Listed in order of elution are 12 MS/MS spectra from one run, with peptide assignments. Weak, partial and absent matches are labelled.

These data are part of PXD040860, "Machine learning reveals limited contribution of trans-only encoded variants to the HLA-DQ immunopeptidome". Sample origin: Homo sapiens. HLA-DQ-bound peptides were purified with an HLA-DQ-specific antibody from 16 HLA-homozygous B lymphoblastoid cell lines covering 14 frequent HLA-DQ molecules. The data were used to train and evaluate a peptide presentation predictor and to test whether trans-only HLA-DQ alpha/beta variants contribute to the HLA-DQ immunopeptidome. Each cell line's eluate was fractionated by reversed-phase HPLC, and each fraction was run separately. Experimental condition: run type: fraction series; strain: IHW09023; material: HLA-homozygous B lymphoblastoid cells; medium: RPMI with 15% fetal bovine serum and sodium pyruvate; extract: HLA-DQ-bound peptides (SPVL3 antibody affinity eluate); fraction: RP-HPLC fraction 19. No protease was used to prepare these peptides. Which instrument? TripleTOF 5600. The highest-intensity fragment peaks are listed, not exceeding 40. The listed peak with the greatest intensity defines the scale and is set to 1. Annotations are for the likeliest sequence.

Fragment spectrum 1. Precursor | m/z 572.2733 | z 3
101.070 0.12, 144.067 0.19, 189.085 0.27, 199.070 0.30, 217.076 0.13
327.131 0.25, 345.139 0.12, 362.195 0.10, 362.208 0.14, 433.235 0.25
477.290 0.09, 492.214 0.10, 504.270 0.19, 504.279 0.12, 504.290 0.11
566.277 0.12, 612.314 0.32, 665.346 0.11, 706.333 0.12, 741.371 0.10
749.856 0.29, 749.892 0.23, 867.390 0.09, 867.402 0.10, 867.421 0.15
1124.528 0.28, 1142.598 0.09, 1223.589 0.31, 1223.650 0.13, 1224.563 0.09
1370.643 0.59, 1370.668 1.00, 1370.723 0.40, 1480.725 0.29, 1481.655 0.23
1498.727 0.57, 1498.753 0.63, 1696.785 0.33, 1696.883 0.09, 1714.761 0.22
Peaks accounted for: nothing assigned
Assignment: not identified

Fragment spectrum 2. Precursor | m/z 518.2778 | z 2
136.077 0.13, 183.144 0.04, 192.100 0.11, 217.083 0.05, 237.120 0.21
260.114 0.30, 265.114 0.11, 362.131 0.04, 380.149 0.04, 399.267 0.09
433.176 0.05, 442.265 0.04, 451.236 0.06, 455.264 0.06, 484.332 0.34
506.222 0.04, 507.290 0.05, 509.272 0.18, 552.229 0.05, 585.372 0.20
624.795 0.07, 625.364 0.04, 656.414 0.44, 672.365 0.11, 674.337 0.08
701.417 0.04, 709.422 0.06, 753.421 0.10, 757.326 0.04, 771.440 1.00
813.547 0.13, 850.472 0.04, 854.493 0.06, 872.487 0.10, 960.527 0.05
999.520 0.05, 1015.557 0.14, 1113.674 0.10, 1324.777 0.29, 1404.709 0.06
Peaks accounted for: 484.332 [y4]; 585.372 [y5 +T]; 656.414 [y6 +A]; 771.440 [y7 +D]; 872.487 [y8 +T]; 265.114 [b2 +YT]; 380.149 [b3 +D]; 552.229 [b5 +AT]; 753.421 [y7-H2O]; 854.493 [y8-H2O]; 362.131 [b3-H2O]; 433.176 [b4-H2O]; 451.236 [b8-NH3^2]; 237.120 [a2]; 509.272 [parent-H2O^2]; 217.083 [TD internal]; 136.077 [Y immonium]
Assignment: YTDATPLRV
Assignment confidence: strong
Other possibilities: none

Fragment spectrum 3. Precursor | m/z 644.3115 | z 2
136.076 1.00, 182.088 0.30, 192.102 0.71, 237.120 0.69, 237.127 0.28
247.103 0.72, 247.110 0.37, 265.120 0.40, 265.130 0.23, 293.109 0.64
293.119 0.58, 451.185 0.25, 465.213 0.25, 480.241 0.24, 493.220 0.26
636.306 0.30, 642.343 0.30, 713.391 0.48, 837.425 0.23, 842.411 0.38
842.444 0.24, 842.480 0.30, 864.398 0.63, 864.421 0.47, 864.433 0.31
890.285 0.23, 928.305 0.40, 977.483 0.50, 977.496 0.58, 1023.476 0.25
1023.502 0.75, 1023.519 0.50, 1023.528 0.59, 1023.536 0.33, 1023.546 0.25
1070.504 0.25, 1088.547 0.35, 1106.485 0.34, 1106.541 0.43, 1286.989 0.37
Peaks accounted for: 837.425 [y7]; 1023.502 [y9 +AD]; 265.120 [b2 +YT]; 451.185 [b4 +AD]; 636.306 [b6 +GK]; 864.421 [b8 +EV]; 977.496 [b9 +L]; 1106.541 [b10 +E]; 293.109 [y2-H2O]; 247.110 [b2-H2O]; 480.241 [b9-H2O^2]; 1088.547 [b10-H2O]; 237.120 [a2]; 136.076 [Y immonium]
Assignment: YTADGKEVLEY
Assignment confidence: strong
Other possibilities: none

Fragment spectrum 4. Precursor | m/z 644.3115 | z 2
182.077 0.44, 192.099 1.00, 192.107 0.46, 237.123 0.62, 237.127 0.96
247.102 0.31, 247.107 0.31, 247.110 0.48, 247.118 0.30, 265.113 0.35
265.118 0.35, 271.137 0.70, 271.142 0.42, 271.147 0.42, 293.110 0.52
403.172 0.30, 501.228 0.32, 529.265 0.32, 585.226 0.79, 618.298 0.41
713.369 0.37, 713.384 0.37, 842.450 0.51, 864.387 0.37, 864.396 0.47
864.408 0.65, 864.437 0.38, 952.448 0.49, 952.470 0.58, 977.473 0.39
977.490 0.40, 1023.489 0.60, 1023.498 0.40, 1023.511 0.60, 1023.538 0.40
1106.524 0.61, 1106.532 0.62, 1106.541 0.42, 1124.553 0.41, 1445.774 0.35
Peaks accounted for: 182.077 [y1 +Y]; 952.470 [y8]; 1023.498 [y9 +A]; 1124.553 [y10 +T]; 265.118 [b2 +YT]; 864.408 [b8]; 977.490 [b9 +L]; 1106.532 [b10 +E]; 293.110 [y2-H2O]; 247.107 [b2-H2O]; 237.123 [a2]
Assignment: YTADGKEVLEY
Assignment confidence: very strong
Other possibilities: none

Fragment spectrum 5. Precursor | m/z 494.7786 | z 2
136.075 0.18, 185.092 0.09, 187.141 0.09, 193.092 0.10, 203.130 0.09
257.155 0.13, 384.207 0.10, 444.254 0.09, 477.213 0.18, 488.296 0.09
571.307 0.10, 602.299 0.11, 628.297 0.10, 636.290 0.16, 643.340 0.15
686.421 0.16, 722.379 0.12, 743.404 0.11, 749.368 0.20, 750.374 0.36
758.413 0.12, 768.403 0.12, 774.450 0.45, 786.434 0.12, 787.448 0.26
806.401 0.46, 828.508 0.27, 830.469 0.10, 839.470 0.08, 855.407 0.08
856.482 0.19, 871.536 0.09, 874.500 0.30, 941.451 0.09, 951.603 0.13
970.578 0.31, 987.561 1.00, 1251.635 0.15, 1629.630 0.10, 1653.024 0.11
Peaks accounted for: nothing assigned
Assignment: unidentified

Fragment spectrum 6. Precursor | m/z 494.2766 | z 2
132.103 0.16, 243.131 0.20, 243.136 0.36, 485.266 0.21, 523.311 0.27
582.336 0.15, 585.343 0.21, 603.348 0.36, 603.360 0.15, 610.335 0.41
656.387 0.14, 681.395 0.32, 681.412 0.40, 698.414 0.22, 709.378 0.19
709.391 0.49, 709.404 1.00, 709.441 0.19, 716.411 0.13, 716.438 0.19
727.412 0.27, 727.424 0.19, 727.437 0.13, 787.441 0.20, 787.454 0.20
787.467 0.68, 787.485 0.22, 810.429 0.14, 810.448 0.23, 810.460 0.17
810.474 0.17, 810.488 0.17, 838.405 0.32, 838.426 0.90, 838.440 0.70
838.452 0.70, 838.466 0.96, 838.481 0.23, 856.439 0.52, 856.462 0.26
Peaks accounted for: 132.103 [y1 +L]; 603.348 [y5]; 716.438 [y6 +I]; 787.467 [y7 +A]; 727.412 [b7]; 856.462 [b8 +E]; 243.136 [y2-H2O]; 585.343 [y5-H2O]; 698.414 [y6-H2O]; 523.311 [b5-H2O]; 610.335 [b6-H2O]; 709.404 [b7-H2O]; 838.440 [b8-H2O]; 485.266 [parent-H2O^2]
Assignment: EAAIRSVEL
Assignment confidence: very strong
Other possibilities: none

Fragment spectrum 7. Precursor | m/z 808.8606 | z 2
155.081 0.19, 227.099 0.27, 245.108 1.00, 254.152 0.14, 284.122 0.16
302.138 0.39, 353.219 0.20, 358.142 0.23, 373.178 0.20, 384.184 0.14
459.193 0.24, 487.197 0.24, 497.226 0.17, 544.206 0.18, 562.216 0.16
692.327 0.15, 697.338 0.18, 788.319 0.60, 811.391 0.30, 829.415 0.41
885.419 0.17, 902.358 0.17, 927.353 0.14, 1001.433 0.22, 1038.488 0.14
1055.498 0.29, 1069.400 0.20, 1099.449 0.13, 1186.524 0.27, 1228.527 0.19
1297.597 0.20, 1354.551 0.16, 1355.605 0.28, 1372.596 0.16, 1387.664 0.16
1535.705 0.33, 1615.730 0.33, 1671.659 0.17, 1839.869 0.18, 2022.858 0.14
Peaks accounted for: 245.108 [y2 +PE]; 302.138 [y3 +G]; 562.216 [y5 +ME]; 788.319 [y7 +PE]; 902.358 [y8 +N]; 829.415 [b8]; 1055.498 [b10 +PE]; 1186.524 [b11 +M]; 1372.596 [b13 +EG]; 227.099 [y2-H2O]; 284.122 [y3-H2O]; 544.206 [y5-H2O]; 1228.527 [y11-H2O]; 254.152 [b3-H2O]; 353.219 [b4-H2O]; 697.338 [b7-H2O]; 811.391 [b8-H2O]; 1038.488 [b10-NH3]; 1297.597 [b12-H2O]; 1354.551 [b13-H2O]; 1355.605 [b13-NH3]; 155.081 [GP internal]; 358.142 [PEM internal]
Assignment: ALSVSQENPEMEGPE
Assignment confidence: strong
Other possibilities: none

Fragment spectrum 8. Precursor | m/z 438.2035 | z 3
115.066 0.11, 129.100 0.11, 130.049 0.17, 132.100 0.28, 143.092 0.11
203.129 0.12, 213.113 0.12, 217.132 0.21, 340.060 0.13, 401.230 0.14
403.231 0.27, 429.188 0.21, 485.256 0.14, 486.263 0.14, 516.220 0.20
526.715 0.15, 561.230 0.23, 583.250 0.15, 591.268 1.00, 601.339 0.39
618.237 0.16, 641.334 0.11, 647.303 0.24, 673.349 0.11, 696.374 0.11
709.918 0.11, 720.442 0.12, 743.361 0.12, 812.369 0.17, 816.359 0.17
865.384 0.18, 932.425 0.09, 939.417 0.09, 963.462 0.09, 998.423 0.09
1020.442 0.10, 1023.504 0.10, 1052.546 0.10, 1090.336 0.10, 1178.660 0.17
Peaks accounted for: nothing assigned
Assignment: unidentified

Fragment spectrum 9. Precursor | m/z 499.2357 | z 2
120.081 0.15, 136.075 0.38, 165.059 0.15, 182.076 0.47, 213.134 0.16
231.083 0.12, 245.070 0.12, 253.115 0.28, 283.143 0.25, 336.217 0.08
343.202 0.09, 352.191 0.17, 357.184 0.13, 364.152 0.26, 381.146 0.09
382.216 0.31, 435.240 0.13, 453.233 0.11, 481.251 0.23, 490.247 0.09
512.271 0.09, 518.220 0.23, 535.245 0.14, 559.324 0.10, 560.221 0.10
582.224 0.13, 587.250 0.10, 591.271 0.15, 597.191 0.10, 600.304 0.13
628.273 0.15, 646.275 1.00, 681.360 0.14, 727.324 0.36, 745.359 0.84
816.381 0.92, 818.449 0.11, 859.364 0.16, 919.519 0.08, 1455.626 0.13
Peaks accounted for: 182.076 [y1 +Y]; 253.115 [y2 +A]; 352.191 [y3 +V]; 364.152 [b3 +FTD]; 518.220 [b5 +PG]; 646.275 [b6 +Q]; 745.359 [b7 +V]; 816.381 [b8 +A]; 628.273 [b6-H2O]; 727.324 [b7-H2O]; 490.247 [parent-H2O^2]; 120.081 [F immonium]; 136.075 [Y immonium]
Assignment: FTDPGQVAY
Assignment confidence: moderate
Other possibilities: none

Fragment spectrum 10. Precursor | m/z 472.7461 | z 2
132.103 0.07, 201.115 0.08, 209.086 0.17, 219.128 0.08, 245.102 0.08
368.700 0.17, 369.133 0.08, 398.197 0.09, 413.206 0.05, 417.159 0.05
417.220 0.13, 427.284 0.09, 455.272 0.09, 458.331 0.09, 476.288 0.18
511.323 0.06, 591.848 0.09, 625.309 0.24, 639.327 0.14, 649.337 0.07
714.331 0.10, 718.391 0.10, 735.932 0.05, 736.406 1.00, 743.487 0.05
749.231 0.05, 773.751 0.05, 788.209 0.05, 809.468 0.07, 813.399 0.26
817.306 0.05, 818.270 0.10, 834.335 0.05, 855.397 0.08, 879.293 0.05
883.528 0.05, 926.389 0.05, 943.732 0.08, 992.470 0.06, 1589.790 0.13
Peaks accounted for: 132.103 [y1 +L]; 219.128 [y2 +S]; 476.288 [y4 +RT]; 639.327 [y5 +Y]; 736.406 [y6 +P]; 368.700 [y6^2]; 417.220 [y7^2 +P]; 209.086 [b2 +(pyro)-QP]; 625.309 [b5 +PYR]; 813.399 [b7 +TS]; 718.391 [y6-H2O]; 398.197 [b7-H2O^2]
Assignment: (pyro)-QPPYRTSL
Assignment confidence: very strong
Other possibilities: none

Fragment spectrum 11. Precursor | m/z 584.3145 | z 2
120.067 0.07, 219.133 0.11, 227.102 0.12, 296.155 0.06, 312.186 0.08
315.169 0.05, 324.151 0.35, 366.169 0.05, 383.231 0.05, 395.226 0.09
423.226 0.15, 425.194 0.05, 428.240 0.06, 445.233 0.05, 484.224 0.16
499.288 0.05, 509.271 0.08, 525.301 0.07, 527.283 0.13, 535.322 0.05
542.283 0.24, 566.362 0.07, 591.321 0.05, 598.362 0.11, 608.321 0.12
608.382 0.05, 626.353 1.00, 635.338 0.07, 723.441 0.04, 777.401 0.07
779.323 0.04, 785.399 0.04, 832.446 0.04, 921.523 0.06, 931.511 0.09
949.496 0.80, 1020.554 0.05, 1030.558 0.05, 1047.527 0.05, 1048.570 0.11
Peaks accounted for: 120.067 [y1 +T]; 219.133 [y2 +V]; 445.233 [y4 +PE]; 542.283 [y5 +P]; 312.186 [b3 +TPI]; 527.283 [b5 +TN]; 626.353 [b6 +V]; 949.496 [b9 +PPE]; 1048.570 [b10 +V]; 395.226 [b4-H2O]; 509.271 [b5-H2O]; 931.511 [b9-H2O]; 1030.558 [b10-H2O]; 499.288 [a5]; 598.362 [a6]; 227.102 [PE internal]; 315.169 [TNV internal]; 324.151 [PPE internal]; 423.226 [VPPE internal]; 525.301 [PITNV internal]
Assignment: TPITNVPPEVT
Assignment confidence: strong
Other possibilities: none

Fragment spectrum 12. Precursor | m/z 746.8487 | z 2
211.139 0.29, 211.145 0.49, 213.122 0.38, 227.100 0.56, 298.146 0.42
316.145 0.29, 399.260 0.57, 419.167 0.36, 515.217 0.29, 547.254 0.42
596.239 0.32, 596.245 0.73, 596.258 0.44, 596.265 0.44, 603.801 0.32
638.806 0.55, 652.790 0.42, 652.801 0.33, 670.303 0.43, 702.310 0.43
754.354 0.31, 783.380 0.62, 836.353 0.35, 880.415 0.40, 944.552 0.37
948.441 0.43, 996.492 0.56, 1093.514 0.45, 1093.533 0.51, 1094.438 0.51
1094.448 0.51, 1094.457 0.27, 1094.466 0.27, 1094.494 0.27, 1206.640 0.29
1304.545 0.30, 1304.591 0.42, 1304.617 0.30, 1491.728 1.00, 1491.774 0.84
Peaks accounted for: 316.145 [y3 +EPA]; 1094.494 [y11]; 227.100 [b2 +EP]; 298.146 [b3 +A]; 783.380 [b8]
Assignment: EPATEPASEPAPEPA
Assignment confidence: weak
Other possibilities: TPGEDAVNIVEM(ox)TT, very weak